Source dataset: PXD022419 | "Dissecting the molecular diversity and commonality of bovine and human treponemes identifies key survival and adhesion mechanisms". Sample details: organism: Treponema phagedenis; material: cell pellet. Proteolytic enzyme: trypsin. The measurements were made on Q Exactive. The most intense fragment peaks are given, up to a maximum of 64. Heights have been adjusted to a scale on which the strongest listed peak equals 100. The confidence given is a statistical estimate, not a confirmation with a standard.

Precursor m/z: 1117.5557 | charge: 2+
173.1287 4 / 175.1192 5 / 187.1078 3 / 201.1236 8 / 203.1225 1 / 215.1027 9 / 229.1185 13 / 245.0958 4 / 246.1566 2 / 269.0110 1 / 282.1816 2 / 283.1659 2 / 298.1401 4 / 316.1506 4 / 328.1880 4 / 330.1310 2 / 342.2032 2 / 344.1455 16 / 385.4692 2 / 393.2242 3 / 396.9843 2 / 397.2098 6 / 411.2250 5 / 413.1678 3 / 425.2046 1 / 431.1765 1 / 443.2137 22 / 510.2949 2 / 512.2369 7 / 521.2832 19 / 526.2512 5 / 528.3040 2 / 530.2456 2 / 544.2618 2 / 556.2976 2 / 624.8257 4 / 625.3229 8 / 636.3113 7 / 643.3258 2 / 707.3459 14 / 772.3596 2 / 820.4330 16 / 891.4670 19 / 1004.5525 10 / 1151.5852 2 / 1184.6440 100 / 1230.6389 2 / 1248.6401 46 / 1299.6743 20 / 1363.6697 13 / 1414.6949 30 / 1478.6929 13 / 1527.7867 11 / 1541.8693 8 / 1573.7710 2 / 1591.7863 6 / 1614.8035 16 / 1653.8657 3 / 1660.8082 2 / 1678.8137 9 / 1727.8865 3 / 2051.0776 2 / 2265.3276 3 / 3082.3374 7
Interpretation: VDIDLSIDDPM[+15.9949]LALADQFAR (99%)
Intensity explained: 87% | Cleavages seen: 18 of 19 | Source protein: (R)-2-hydroxyglutaryl-CoA dehydratase subunit beta (hgdB, A0A0B7GRP3) | Position in protein: 272-291
Fragment matches:
int(LS-28): 173.1287
y1: 175.1192
a2: 187.1078
int(LS): 201.1236
b2: 215.1027
int(DI): 229.1185
int(PM[+15.9949]): 245.0958
y2: 246.1566
int(DLS-18): 298.1401
int(DLS): 316.1506
b3: 328.1880
int(IDL): 342.2032
int(DID): 344.1455
y3: 393.2242
b4-18: 425.2046
int(SIDD): 431.1765
b4: 443.2137
y4: 521.2832
a5: 528.3040
b5: 556.2976
y11^2: 624.8257
b6-18: 625.3229
y5: 636.3113
b6: 643.3258
y6: 707.3459
y7: 820.4330
y8: 891.4670
y9: 1004.5525
y10: 1151.5852
y11-64: 1184.6440
y11-18: 1230.6389
y11: 1248.6401
y12-64: 1299.6743
y12: 1363.6697
y13-64: 1414.6949
y13: 1478.6929
y14-64: 1527.7867
y14-18: 1573.7710
y14: 1591.7863
y15-64: 1614.8035
y15-18: 1660.8082
y15: 1678.8137
y16-64: 1727.8865